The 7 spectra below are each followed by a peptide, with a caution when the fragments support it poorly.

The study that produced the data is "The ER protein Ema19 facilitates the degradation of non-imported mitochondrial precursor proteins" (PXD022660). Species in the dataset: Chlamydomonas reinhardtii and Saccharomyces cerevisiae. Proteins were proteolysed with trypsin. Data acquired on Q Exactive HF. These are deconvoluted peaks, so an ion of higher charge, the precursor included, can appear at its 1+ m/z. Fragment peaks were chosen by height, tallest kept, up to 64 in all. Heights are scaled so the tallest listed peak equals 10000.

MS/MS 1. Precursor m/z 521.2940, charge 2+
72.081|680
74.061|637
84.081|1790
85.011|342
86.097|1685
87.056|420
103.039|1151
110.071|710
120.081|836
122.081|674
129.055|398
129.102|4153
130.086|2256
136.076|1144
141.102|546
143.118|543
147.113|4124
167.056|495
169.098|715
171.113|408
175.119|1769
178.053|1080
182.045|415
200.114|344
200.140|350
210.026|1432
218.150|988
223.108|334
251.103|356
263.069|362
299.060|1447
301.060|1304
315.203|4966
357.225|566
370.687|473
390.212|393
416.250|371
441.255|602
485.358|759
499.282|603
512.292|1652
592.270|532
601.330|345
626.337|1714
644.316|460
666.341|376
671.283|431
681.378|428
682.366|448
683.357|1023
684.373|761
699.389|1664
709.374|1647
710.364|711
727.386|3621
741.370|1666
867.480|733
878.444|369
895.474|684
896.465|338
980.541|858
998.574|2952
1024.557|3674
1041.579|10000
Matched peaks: [(74.061, "imm T"), (84.081, "imm K-NH3"), (86.097, "imm L/I"), (87.056, "imm N"), (129.102, "y1-H2O"), (130.086, "y1-NH3"), (147.113, "y1"), (200.114, "b1"), (200.140, "y2-H2O"), (218.150, "y2"), (315.203, "y3"), (416.250, "y4"), (441.255, "b3"), (512.292, "b4"), (601.330, "y6"), (626.337, "b5"), (699.389, "a6"), (709.374, "b6-H2O"), (710.364, "b6-NH3"), (727.386, "b6"), (867.480, "a8"), (878.444, "b8-NH3"), (895.474, "b8"), (1041.579, "precursor")]
Best hit: [Carbamyl]-RQLANTPAK, likely

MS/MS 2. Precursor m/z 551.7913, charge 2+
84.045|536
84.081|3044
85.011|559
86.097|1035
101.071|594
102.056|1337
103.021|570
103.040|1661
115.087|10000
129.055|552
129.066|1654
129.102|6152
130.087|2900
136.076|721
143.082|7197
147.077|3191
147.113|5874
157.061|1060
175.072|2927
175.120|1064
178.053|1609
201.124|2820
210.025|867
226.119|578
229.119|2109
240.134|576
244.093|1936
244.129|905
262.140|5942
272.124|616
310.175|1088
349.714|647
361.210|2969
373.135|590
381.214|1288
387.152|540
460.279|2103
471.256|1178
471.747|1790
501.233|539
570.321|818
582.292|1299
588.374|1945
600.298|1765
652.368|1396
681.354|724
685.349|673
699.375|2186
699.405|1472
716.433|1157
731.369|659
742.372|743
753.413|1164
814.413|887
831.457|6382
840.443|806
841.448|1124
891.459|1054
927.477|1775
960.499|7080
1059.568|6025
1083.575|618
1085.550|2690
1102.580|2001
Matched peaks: [(84.045, "imm E-H2O"), (84.081, "imm K-NH3"), (101.071, "imm Q"), (102.056, "imm E"), (115.087, "a1"), (129.102, "y1-H2O"), (130.087, "y1-NH3"), (143.082, "b1"), (147.113, "y1"), (244.093, "int(DQ)"), (244.129, "a2"), (262.140, "y2"), (272.124, "b2"), (349.714, "y6-H2O++"), (361.210, "y3"), (373.135, "int(EDQ)"), (387.152, "b3"), (460.279, "y4"), (471.256, "int(DQKV)"), (471.747, "y8-H2O++"), (501.233, "int(EDQK)"), (588.374, "y5"), (699.405, "y6-NH3"), (716.433, "y6"), (742.372, "b6"), (831.457, "y7"), (841.448, "b7"), (960.499, "y8"), (1102.580, "precursor")]
Best hit: [Carbamyl]-VEDQKVVDK, very likely
Modified residues: carbamylation on the N-terminus
Error: +1.3 ppm

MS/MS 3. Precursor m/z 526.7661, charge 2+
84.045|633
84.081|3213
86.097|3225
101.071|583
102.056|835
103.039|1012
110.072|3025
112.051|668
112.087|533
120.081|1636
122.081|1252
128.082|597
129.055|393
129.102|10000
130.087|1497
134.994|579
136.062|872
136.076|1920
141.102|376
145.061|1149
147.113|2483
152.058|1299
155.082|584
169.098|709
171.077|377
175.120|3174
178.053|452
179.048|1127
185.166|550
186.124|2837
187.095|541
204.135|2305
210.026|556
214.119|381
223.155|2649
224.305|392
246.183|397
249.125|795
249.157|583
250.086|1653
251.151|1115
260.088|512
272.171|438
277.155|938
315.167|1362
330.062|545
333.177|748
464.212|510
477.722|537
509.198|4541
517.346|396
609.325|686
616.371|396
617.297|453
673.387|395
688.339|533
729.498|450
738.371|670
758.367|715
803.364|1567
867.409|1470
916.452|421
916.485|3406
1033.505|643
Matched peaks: [(84.045, "imm E-H2O"), (84.081, "imm K-NH3"), (86.097, "imm L/I"), (102.056, "imm E"), (129.102, "y1-H2O"), (130.087, "y1-NH3"), (136.076, "imm Y"), (147.113, "y1"), (169.098, "b2-NH3"), (186.124, "b2"), (204.135, "y2"), (315.167, "b3"), (333.177, "y3"), (609.325, "y5"), (738.371, "y6"), (867.409, "y7")]
Best hit: GKEEYLEGK, near certain
Modified residues: none
Error: -0.9 ppm
Protein's organism: Saccharomyces cerevisiae
Specificity: one end was not made by the enzyme

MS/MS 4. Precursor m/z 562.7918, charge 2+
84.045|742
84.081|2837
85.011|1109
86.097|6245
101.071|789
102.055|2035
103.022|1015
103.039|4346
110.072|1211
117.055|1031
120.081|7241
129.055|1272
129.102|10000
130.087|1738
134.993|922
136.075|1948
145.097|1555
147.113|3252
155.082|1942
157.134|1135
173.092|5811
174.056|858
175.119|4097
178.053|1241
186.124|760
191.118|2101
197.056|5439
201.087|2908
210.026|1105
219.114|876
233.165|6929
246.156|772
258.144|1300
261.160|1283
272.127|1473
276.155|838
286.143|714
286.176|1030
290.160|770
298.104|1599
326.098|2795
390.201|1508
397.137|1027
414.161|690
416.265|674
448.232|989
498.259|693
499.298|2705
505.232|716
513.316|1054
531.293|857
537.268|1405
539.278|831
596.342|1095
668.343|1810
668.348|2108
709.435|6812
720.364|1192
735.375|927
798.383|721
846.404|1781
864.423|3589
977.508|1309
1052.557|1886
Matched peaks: [(84.045, "imm E-H2O"), (84.081, "imm K-NH3"), (86.097, "imm L/I"), (101.071, "imm Q"), (102.055, "imm E"), (120.081, "imm F"), (129.102, "y1-H2O"), (130.087, "y1-NH3"), (147.113, "y1"), (233.165, "a2"), (261.160, "b2"), (390.201, "b3"), (735.375, "y5"), (846.404, "y6-H2O"), (864.423, "y6"), (977.508, "y7")]
Best hit: FIEQW[Dioxidation]NKK, toss-up

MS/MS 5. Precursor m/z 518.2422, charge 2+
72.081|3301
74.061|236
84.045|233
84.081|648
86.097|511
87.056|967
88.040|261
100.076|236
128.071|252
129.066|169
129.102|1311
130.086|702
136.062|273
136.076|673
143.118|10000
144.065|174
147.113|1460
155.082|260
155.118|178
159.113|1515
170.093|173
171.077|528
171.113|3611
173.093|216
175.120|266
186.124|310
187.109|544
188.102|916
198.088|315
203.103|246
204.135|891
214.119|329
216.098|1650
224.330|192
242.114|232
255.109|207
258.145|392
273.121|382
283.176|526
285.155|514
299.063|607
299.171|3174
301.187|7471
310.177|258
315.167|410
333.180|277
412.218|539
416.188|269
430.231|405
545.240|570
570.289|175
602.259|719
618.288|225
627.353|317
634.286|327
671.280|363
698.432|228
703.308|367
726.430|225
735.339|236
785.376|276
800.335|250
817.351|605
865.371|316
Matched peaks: none made
Best hit: not identified

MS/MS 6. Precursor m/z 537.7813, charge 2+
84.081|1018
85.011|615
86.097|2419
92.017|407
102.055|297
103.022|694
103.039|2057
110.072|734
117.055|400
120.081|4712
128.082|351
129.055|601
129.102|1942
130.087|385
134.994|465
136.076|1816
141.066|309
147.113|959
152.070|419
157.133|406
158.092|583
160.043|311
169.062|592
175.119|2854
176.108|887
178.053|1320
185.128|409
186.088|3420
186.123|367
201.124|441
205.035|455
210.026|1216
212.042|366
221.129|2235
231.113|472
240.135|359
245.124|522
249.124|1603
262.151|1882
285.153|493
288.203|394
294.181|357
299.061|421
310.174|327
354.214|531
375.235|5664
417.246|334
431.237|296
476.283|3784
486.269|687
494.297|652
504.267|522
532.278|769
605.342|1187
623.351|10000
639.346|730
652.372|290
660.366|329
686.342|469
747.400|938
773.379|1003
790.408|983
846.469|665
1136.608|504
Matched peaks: [(86.097, "imm L/I"), (102.055, "imm E"), (158.092, "a2"), (169.062, "b2-NH3"), (175.119, "y1"), (186.088, "b2"), (285.153, "b3"), (288.203, "y2"), (417.246, "y3"), (532.278, "y4"), (686.342, "y5-NH3"), (773.379, "y6-NH3"), (790.408, "y6")]
Best hit: ANVSK[Carbamyl]DELR, likely; [Carbamyl]-ANVSKDELR, long shot
The doubt is over which residue is modified.

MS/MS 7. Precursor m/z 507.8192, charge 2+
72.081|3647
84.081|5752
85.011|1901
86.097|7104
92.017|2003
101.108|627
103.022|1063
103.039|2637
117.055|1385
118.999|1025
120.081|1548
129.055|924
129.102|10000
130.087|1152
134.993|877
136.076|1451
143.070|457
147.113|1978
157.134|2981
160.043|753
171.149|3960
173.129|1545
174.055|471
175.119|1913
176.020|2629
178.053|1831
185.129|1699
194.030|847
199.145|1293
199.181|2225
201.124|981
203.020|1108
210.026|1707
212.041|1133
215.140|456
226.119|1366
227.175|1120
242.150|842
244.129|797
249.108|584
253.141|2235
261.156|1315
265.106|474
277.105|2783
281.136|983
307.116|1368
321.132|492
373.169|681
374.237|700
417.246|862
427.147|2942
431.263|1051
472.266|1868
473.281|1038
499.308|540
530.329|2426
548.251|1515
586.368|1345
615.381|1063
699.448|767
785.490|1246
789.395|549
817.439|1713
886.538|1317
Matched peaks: [(84.081, "imm K-NH3"), (86.097, "imm L/I"), (101.108, "a1"), (129.102, "y1-H2O"), (130.087, "y1-NH3"), (147.113, "y1"), (244.129, "y2-NH3"), (261.156, "y2"), (374.237, "y3"), (431.263, "y4"), (499.308, "precursor-NH3++"), (615.381, "y6"), (785.490, "y8"), (886.538, "y9")]
Best hit: KTGIAIGLNK, near certain
Modified residues: none
Error: +0.5 ppm
Specificity: one end was not made by the enzyme